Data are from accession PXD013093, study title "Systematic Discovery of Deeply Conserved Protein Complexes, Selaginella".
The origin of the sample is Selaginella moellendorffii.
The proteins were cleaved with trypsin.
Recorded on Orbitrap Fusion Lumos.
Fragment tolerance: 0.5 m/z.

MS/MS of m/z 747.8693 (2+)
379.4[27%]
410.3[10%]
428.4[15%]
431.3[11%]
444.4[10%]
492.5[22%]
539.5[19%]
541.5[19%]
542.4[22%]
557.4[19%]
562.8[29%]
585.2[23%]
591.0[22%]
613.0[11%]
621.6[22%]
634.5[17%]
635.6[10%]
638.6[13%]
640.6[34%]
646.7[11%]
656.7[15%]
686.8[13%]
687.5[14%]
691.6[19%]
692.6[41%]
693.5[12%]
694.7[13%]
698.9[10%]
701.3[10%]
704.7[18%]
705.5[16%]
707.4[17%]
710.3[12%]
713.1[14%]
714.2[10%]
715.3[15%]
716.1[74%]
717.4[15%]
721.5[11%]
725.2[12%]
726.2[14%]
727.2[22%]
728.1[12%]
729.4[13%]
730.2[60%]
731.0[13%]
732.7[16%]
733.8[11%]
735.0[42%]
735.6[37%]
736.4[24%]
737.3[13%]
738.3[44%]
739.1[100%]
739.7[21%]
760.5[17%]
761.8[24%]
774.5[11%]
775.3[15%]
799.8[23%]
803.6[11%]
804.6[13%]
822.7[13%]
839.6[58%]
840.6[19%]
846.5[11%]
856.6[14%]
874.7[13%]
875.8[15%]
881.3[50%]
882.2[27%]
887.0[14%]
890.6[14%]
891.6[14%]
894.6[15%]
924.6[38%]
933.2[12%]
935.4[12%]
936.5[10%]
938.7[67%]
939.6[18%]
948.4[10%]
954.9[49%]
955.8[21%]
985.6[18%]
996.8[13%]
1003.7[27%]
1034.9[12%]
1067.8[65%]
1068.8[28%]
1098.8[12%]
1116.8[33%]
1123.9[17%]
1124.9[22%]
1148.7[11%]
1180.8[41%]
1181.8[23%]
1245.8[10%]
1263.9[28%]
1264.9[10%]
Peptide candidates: {"GGTVLEVM(ox)AELM(ox)GR": "99%"}
Mods: oxidation on M8 and oxidation on M12
Chemical formula: C61H107N17O22S2
Monoisotopic mass: 1493.7218 Da
Precursor mass error: +1.5 ppm
Matched intensity: 36%
Cleavages seen: 10 of 13
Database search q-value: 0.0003
Residues the ladder does not order: G1-T3, G13-R14
Annotation: 379.4 y(3), 492.5 y(4), 621.6 y(5), 692.6 y(6), 839.6 y(7), 938.7 y(8), 1067.8 y(9), 1180.8 y(10), 640.6 y(11)^2, 428.4 b(5), 656.7 b(7), 803.6 b(8), 874.7 b(9), 1003.7 b(10), 1116.8 b(11), 1263.9 b(12), 539.5 b(6)-H2O, 638.6 b(7)-H2O, 1098.8 b(11)-H2O, 1245.8 b(12)-H2O, 739.1 prec-H2O^2, 693.5 y(6) isotope, 840.6 y(7) isotope, 939.6 y(8) isotope, 1068.8 y(9) isotope, 1181.8 y(10) isotope, 1264.9 b(12) isotope